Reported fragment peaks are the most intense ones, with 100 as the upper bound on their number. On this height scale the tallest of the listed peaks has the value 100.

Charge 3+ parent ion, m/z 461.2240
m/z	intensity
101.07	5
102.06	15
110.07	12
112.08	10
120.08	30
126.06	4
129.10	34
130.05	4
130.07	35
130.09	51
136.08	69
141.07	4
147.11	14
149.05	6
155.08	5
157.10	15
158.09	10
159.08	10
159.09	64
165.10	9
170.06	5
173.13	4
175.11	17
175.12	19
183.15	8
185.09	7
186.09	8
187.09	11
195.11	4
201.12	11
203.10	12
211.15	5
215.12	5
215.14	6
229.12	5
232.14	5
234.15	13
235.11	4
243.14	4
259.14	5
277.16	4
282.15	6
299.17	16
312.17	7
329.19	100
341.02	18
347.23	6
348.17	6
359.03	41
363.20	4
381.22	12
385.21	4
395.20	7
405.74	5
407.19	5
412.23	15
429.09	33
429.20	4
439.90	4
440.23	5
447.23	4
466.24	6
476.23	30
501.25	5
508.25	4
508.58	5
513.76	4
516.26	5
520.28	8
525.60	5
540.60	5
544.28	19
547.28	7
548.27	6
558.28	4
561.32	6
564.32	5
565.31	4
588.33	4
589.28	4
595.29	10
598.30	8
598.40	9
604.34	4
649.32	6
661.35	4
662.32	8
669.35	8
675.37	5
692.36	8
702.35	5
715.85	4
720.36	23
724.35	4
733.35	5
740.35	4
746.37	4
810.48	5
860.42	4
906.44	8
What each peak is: 175.12 is y1, 232.14 is y2, 329.19 is y3, 165.10 is y3++, 476.23 is y4, 662.32 is y5, 733.35 is y6, 407.19 is b3, 520.28 is b4, 649.32 is b5, 720.36 is b6, 906.44 is b7, 158.09 is y1-NH3, 215.12 is y2-NH3, 312.17 is y3-NH3, 412.23 is y4-CH4SO, 669.35 is y6-CH4SO, 702.35 is b6-H2O, 692.36 is a6, 439.90 is precursor-CH4SO+++, 429.20 is internal DIEA, 102.06 is E immonium, 136.08 is Y immonium, 159.09 is W immonium, 440.23 is precursor-CH4SO+++ M+1
First choice: KYDIEAWM[Oxidation]PGR 0.99
Modified residues: oxidation on M8 | Calculated mass: 1380.6496 Da | Intensity explained: 39% | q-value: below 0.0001 | Protein match: Serine--tRNA ligase, mitochondrial (DIA4, P38705) | Protein positions: 356-366 | Organism: Saccharomyces cerevisiae | Measured neutral mass: 1380.650 Da

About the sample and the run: The sample was prepared from Saccharomyces cerevisiae. Proteins were digested with trypsin.